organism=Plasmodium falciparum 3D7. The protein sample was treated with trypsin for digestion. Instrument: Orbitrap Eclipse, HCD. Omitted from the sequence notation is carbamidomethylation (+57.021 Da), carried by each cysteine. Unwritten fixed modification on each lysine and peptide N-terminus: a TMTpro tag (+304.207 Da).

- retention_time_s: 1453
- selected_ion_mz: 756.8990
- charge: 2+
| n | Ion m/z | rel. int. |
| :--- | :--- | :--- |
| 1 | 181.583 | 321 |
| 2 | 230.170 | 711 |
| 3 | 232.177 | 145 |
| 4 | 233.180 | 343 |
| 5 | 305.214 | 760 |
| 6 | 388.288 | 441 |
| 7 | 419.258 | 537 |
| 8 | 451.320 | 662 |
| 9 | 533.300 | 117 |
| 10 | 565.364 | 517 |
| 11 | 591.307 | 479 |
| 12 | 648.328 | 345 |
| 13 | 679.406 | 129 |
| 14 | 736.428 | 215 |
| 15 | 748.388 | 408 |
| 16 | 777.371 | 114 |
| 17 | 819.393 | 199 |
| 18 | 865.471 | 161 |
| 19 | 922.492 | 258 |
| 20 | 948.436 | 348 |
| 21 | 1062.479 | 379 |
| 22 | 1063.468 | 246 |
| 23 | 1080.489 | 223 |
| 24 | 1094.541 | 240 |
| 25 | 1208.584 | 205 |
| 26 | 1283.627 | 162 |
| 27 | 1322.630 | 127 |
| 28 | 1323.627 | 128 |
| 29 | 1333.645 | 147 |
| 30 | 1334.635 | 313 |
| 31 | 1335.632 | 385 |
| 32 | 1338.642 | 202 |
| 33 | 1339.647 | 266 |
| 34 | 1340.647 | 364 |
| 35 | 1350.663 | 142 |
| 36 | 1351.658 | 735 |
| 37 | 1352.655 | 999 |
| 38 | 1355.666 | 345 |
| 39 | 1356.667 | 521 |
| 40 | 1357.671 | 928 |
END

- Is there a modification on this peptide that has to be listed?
  No modification to report.

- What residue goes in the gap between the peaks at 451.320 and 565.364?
  The gap comes to 114.044. The residue that fits is asparagine (N), residue mass 114.043.

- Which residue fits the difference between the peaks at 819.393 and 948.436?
  Measured gap 129.043 versus residue mass 129.043: a match to glutamate (E).

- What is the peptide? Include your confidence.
  1) NGDNNENK (high)

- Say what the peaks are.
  {"305.214": "cleaved tag", "451.320": "y1", "419.258": "b1", "565.364": "y2", "591.307": "b3", "748.388": "p-17^2", "1062.479": "b7", "948.436": "b6", "922.492": "y5", "1094.541": "y7", "819.393": "b5"}

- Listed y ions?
  y1, y2, y5 and y7.